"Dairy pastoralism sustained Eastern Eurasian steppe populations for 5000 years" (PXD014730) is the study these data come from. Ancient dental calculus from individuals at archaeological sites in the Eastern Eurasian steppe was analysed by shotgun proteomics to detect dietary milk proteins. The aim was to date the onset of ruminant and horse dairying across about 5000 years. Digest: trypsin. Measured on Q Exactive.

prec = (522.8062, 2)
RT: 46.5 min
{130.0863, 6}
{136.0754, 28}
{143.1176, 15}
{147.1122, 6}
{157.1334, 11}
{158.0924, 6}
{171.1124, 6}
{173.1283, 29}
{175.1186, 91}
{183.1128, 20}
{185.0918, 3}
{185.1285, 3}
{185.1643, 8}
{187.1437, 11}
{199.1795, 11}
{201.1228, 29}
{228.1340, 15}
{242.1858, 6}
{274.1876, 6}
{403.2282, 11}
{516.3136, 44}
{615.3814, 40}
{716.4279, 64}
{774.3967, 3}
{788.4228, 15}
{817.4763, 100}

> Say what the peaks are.
143.1176 AV-CO internal, 158.0924 y1-NH3, 171.1124 AV internal, 173.1283 VT-CO internal, 175.1186 y1, 183.1128 VT-H2O internal, 201.1228 VT internal, 228.1340 b3, 403.2282 y3, 516.3136 y4, 615.3814 y5, 716.4279 y6, 817.4763 y7

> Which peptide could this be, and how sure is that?
GAVTTVLVQ(+0.98)R
Probability: 0.90
Lower-ranked matches: GAVSTILVER - 0.05
The fragments do not clearly separate these candidates.

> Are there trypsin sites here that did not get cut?
No missed cleavages.

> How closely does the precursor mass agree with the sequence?
Calc. m/z 522.8060, error +0.3 ppm.